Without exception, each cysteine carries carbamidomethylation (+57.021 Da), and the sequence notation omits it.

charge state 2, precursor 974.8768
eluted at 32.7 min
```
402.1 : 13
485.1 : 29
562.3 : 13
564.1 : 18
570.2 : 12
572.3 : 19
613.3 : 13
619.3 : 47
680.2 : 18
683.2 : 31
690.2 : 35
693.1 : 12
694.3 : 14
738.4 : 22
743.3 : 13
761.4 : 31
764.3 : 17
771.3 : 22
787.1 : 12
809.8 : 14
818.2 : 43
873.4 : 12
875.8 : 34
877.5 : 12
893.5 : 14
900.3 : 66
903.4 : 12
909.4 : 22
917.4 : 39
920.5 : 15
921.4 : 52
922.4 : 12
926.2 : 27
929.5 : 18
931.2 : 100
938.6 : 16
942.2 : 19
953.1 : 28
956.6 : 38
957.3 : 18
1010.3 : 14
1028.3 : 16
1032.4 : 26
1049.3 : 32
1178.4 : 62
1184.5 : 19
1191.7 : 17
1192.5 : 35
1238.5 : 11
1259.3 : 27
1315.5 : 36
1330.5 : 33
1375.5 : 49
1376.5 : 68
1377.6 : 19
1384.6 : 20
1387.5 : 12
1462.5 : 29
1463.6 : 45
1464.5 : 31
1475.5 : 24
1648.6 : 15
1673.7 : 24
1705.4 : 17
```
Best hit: PTDCCHEQCAAGCTGPK
Conf.: 99%
Other contenders: none in contention
Modifications: only the fixed ones; Chemical formula: C74H117N25O29S4; Calculated monoisotopic mass: 1947.7332 Da; Mass error: +3.0 ppm; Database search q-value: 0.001; Peptide ends: one end was not made by the enzyme; Stretches of unproven order: P1-T2, G15-K17
Explained peaks: y4 402.1; y5 562.3; y6 619.3; y7 690.2; y8 761.4; y9 921.4; y10 1049.3; y11 1178.4; y12 1315.5; y13 1475.5; y13^2+ 738.4; y14^2+ 818.2; y15^2+ 875.8; b6 771.3; b7 900.3; b8 1028.3; b10 1259.3; b11 1330.5; b12 1387.5; b12^2+ 694.3; b14 1648.6; y9-H2O 903.4; y10-NH3 1032.4; b8-H2O 1010.3; y8-H2O or a6 743.3; y9 isotope 922.4

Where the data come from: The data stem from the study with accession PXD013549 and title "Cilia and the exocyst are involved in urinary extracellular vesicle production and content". Sampled organism(s): Canis lupus familiaris. Experimental condition: strain: MDCK; material: extracellular vesicles from conditioned medium; medium: MEM with 5% exosome-depleted FBS; extract: ultracentrifugation pellet, tryptic digest. The digesting enzyme was trypsin. Measurements were performed with LTQ Orbitrap Elite as the instrument. Fragment m/z values are accurate only to about 0.5.